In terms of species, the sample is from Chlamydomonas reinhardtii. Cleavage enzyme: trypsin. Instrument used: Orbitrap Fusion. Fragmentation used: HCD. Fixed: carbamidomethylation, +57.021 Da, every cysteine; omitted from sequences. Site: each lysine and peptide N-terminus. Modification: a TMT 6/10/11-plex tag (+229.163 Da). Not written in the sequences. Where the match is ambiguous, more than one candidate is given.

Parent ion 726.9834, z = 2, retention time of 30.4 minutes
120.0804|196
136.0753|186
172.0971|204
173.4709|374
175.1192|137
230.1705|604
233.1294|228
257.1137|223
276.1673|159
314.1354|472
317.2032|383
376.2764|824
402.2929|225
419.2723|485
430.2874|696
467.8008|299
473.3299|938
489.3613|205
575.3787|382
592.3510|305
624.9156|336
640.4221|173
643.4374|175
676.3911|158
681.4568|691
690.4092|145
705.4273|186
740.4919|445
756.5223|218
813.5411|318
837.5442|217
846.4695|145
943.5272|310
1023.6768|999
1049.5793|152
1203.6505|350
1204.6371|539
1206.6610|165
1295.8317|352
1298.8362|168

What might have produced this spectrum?
SIPLGPVALK
Match probability: 0.99

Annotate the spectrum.
y(1) +K 376.2764
y(2) +L 489.3613
y(5) +PVA 756.5223
y(6) +G 813.5411
y(8) +PL 1023.6768
b(1) +S 317.2032
b(2) +I 430.2874
b(4) +PL 640.4221
a(2) 402.2929
whole tag 230.1705